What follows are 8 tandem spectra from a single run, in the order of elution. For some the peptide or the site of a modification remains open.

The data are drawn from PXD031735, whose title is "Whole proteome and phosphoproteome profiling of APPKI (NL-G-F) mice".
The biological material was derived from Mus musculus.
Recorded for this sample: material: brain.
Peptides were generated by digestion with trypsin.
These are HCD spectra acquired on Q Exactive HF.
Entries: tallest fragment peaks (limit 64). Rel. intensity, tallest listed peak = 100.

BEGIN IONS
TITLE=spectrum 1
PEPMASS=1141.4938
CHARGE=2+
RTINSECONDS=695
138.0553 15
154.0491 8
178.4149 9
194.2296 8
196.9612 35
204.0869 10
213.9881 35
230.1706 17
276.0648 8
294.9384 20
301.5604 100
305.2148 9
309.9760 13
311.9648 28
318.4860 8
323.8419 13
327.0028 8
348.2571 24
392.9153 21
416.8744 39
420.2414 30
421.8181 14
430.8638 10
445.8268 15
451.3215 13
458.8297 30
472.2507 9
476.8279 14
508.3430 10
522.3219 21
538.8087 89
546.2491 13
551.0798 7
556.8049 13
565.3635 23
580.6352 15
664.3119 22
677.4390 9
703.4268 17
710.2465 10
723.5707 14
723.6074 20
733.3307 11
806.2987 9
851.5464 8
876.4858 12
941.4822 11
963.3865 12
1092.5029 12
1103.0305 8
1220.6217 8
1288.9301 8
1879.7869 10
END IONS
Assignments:
m/z 420.24: b1
m/z 565.36: y3
m/z 664.31: b3
m/z 451.32: y1
m/z 963.39: b6-H3PO4
m/z 876.49: y6
m/z 733.33: b4-H3PO4
m/z 508.34: y2
m/z 305.21: whole tag
m/z 1220.62: y9
Best hit: [+304.2071]-DEDS[+79.9663]DDESQSSHGGK[+304.2071] as its M+1 isotope, 90%
Elemental formula: C75[13C]14H140N21[15N]4O42P
Matched intensity: 16%
Bond coverage: 7 of 14
Taxon: Mus musculus

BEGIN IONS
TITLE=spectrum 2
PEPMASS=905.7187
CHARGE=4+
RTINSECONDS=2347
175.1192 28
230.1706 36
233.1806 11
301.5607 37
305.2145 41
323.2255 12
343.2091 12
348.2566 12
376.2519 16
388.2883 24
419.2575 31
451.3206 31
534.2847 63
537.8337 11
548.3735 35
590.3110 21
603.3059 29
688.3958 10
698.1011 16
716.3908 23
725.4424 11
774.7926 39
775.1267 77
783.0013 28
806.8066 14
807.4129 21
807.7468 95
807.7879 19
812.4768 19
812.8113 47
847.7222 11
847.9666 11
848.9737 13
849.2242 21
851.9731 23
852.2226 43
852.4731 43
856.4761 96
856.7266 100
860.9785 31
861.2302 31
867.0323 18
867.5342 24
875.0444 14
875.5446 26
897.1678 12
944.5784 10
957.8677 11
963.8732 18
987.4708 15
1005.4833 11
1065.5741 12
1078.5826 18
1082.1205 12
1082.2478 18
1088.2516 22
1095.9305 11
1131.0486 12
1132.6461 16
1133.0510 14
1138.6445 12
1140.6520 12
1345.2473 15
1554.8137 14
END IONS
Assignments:
m/z 534.28: b2
m/z 305.21: whole tag
m/z 548.37: y2
m/z 451.32: y1
m/z 419.26: b1
m/z 603.31: b3-H3PO4
m/z 783.00: y8++
m/z 875.54: y10++ iso1
m/z 716.39: b4-H3PO4
m/z 875.04: y10++
m/z 1005.48: b7-H3PO4
m/z 944.58: y11-NH3++
Best hit: [+304.2071]-NDS[+79.9663]LSSDQS[+79.9663]ESVRPSPPK[+304.2071]PHRPK[+304.2071] as its M+2 isotope, 35%; or [+304.2071]-NDS[+79.9663]LSSDQSES[+79.9663]VRPSPPK[+304.2071]PHRPK[+304.2071] as its M+2 isotope, 30%; or none of these, 35%

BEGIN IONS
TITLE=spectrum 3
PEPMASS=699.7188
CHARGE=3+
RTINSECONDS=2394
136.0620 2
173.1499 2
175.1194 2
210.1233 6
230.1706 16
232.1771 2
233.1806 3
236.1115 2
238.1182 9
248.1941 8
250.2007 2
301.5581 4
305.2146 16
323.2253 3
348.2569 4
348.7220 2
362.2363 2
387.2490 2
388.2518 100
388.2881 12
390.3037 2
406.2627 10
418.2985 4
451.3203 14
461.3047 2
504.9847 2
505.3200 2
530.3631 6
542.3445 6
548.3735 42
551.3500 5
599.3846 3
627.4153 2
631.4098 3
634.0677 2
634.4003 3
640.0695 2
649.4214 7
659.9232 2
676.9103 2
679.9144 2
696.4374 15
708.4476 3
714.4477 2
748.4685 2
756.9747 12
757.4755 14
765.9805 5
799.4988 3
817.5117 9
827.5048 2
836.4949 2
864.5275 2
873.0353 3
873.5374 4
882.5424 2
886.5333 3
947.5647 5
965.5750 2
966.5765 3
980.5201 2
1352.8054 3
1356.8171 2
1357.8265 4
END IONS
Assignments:
m/z 548.37: y2
m/z 305.21: whole tag
m/z 757.48: y9-H3PO4++ iso1
m/z 451.32: y1
m/z 756.97: y9-H3PO4++
m/z 817.51: y5
m/z 649.42: y3
m/z 530.36: y2-H2O
m/z 886.53: y6-H3PO4
m/z 631.41: y3-H2O
m/z 799.50: y5-H2O
m/z 708.45: y8-H3PO4++
m/z 627.42: internal-PPK[+304.2071]
m/z 659.92: y7-H3PO4++
Best hit: [+304.2071]-T[+79.9663]PPK[+304.2071]S[+79.9663]PATPK[+304.2071] as its M+1 isotope, 95%
Elemental formula: C70[13C]21H155N15[15N]6O29P2
Matched intensity: 32%
Bond coverage: 4 of 9
Taxon: Mus musculus

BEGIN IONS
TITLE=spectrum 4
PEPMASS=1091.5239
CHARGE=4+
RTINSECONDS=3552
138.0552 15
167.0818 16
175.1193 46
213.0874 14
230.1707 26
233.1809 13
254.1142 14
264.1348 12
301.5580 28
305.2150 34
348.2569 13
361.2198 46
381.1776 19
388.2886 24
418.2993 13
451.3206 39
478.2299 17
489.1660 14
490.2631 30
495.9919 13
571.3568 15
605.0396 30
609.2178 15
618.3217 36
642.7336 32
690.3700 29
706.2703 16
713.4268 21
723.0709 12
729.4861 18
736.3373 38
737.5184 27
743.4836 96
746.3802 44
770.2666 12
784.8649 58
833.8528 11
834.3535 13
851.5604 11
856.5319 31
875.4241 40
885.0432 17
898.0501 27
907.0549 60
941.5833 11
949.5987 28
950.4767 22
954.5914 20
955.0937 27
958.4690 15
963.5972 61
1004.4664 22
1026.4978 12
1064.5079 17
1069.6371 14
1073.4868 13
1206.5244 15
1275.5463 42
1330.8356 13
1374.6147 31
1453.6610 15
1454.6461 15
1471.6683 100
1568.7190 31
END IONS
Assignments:
m/z 1471.67: y13-H3PO4
m/z 743.48: b5++
m/z 963.60: b9++
m/z 907.05: b8++
m/z 784.86: y14-H3PO4++
m/z 175.12: y1
m/z 361.22: y3
m/z 746.38: y6
m/z 1275.55: y11-H3PO4
m/z 875.42: y7
m/z 736.34: y13-H3PO4++
m/z 618.32: y5
m/z 305.22: whole tag
m/z 642.73: b9+++
m/z 1568.72: y14-H3PO4
m/z 1374.61: y12-H3PO4
m/z 856.53: b7++
m/z 605.04: b8+++
m/z 490.26: y4
m/z 898.05: b8-H2O++
m/z 955.09: b9-H2O++ iso1
m/z 737.52: b1
m/z 1004.47: y8
m/z 713.43: b11+++
m/z 954.59: b9-H2O++
m/z 571.36: b7+++
m/z 1069.64: b11++
m/z 213.09: internal-PD
m/z 489.17: internal-PDM[+15.9949]E
m/z 1073.49: y9-H3PO4
m/z 834.35: y14++ iso1
m/z 495.99: b5+++
m/z 851.56: b2
m/z 833.85: y14++
Best hit: [+304.2071]-K[+304.2071]NTTK[+304.2071]PETIPDM[+15.9949]EDS[+79.9663]PPVSDS[+79.9663]EEQQESVR as its M+1 isotope, 70%; or [+304.2071]-K[+304.2071]NTTK[+304.2071]PETIPDM[+15.9949]EDS[+79.9663]PPVS[+79.9663]DSEEQQESVR as its M+1 isotope, 30%
Taxon: Mus musculus

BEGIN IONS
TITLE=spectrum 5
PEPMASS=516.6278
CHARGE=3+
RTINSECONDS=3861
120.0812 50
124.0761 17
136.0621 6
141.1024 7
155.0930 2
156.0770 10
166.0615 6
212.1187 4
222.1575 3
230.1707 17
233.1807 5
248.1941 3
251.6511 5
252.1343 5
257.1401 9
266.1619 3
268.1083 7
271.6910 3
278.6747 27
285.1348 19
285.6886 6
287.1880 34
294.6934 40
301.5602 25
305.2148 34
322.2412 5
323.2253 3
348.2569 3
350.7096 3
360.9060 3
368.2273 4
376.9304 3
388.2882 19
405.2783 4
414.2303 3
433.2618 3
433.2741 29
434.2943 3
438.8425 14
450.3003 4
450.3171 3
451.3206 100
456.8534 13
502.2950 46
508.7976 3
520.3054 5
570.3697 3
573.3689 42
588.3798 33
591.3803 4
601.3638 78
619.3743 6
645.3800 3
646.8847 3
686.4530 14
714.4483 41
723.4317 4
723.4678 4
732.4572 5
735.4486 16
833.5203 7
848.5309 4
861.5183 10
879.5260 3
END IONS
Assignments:
m/z 451.32: y1
m/z 601.36: b3-H3PO4
m/z 120.08: imm(F)
m/z 502.30: b2-H3PO4
m/z 714.45: b4-H3PO4
m/z 294.69: y2++
m/z 305.21: whole tag
m/z 588.38: y2
m/z 433.27: b1
m/z 285.13: internal-FH
m/z 735.45: y3
m/z 861.52: b5-H3PO4
m/z 257.14: internal-FH-CO
m/z 368.23: y3++
m/z 405.28: a1
m/z 848.53: y4
m/z 434.29: y1-NH3
m/z 570.37: y2-H2O
Best hit: [+304.2071]-QS[+79.9663]VIFHK[+304.2071] as its M+1 isotope, 99%
Elemental formula: C56[13C]14H114N13[15N]4O19P
Matched intensity: 58%
Bond coverage: 5 of 6
Taxon: Mus musculus

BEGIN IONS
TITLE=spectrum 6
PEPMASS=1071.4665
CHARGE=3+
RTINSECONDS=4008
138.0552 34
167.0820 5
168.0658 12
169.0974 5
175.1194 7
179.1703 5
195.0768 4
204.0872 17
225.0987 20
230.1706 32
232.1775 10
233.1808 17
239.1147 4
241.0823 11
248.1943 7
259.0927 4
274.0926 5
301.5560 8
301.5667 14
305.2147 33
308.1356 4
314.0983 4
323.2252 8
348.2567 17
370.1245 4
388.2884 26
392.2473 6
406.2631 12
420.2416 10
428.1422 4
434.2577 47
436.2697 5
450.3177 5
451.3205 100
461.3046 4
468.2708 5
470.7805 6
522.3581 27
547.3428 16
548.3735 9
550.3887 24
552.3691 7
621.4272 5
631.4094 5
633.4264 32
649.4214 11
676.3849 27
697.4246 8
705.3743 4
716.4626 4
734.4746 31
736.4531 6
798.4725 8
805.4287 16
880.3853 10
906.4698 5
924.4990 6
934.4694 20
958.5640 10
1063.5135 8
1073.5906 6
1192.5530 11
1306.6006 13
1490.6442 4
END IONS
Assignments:
m/z 451.32: y1
m/z 434.26: b1
m/z 305.21: whole tag
m/z 633.43: y3-CH4SO
m/z 734.47: y4-CH4SO
m/z 676.38: b3
m/z 550.39: y2
m/z 934.47: b5
m/z 805.43: b4
m/z 547.34: b2
m/z 1306.60: b8
m/z 406.26: a1
m/z 1192.55: b7
m/z 798.47: y4
m/z 1063.51: b6
m/z 697.42: y3
m/z 436.27: y5-CH4SO++
m/z 906.47: a5
m/z 468.27: y5++
m/z 1490.64: b10-H2O
Best hit: [+304.2071]-ELEEEEENSDEDELDS[+79.9663]HTM[+15.9949]VK[+304.2071] as its M+1 isotope, 40%; or [+304.2071]-ELEEEEENS[+79.9663]DEDELDSHTM[+15.9949]VK[+304.2071] as its M+1 isotope, 40%; or [+304.2071]-ELEEEEEN[+0.9840]SDEDELDS[+79.9663]HTM[+15.9949]VK[+304.2071], 10%
Taxon: Mus musculus

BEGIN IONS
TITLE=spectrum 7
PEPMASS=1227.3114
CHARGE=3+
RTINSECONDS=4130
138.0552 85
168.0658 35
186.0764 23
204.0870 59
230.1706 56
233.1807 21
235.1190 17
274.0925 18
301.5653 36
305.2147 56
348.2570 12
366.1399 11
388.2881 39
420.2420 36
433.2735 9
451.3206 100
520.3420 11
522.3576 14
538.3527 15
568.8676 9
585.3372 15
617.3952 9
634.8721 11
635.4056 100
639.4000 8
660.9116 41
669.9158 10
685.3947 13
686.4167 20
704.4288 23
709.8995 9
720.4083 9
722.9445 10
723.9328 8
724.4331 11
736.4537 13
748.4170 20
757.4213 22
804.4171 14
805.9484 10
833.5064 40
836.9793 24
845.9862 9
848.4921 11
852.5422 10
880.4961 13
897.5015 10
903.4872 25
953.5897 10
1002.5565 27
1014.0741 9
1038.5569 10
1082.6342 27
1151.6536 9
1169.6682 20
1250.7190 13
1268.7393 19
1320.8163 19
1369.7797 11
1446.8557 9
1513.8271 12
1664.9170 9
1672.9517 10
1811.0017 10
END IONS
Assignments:
m/z 635.41: y3
m/z 451.32: y1
m/z 305.21: whole tag
m/z 660.91: y7-H3PO4++
m/z 420.24: b1
m/z 1082.63: b4
m/z 704.43: y4-H3PO4
m/z 757.42: b9++
m/z 748.42: b9-H2O++
m/z 1169.67: b5
m/z 1320.82: y7-H3PO4
m/z 1268.74: b6
m/z 585.34: b5++
m/z 538.35: y2
m/z 685.39: b7++
m/z 1250.72: b6-H2O
m/z 1513.83: b9
m/z 1369.78: b7
m/z 634.87: b6++
m/z 520.34: y2-H2O
m/z 805.95: b10++
m/z 852.54: b2
m/z 1038.56: b15-H3PO4++
m/z 953.59: b3
m/z 709.90: y7++
m/z 845.99: y11-H3PO4++
m/z 1151.65: b5-H2O
m/z 568.87: y5-H3PO4++
m/z 617.40: y3-H2O
Best hit: [+304.2071]-DK[+304.2071]TESVTSGPLS[+79.9663]PEGSPSK[+304.2071]S[+79.9663]PSK[+304.2071] as its M+1 isotope, 50%; or [+304.2071]-DK[+304.2071]TESVTSGPLSPEGS[+79.9663]PSK[+304.2071]S[+79.9663]PSK[+304.2071] as its M+1 isotope, 45%
Taxon: Mus musculus

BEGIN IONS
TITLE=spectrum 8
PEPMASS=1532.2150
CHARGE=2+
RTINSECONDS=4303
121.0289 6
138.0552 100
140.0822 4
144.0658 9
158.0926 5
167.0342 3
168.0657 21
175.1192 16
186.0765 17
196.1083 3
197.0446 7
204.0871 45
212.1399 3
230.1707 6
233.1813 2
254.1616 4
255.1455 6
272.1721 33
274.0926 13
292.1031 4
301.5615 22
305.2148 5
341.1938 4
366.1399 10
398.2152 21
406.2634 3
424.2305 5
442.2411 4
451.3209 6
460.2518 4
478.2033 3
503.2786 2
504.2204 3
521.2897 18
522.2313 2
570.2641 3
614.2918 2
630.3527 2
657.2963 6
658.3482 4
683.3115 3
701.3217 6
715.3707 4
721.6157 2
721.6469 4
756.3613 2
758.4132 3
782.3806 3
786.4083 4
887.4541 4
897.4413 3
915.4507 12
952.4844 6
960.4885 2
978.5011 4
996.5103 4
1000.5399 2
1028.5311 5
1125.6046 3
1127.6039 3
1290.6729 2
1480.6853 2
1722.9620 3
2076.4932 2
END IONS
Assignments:
m/z 272.17: y2
m/z 521.29: b2
m/z 175.12: y1
m/z 915.45: b6
m/z 255.15: y2-NH3
m/z 701.32: y7-H3PO4
m/z 1028.53: b7
m/z 305.21: whole tag
m/z 158.09: y1-NH3
m/z 715.37: b4
m/z 887.45: a6
m/z 254.16: y2-H2O
m/z 442.24: y4-H3PO4
m/z 658.35: b3
m/z 786.41: b5
m/z 341.19: y3-H3PO4
m/z 996.51: y10-H3PO4
m/z 897.44: b6-H2O
m/z 406.26: b1
m/z 1127.60: b8
m/z 758.41: a5
m/z 503.28: b2-H2O
m/z 630.35: a3
m/z 1000.54: a7
m/z 614.29: y6-H3PO4
Best hit: [+304.2071]-TDHGAEIVY[+79.9663]K[+304.2071]S[+79.9663]PVVSGDTS[+79.9663]PR, 80%; or [+304.2071]-TDHGAEIVYK[+304.2071]S[+79.9663]PVVS[+79.9663]GDTS[+79.9663]PR, 15%
Taxon: Mus musculus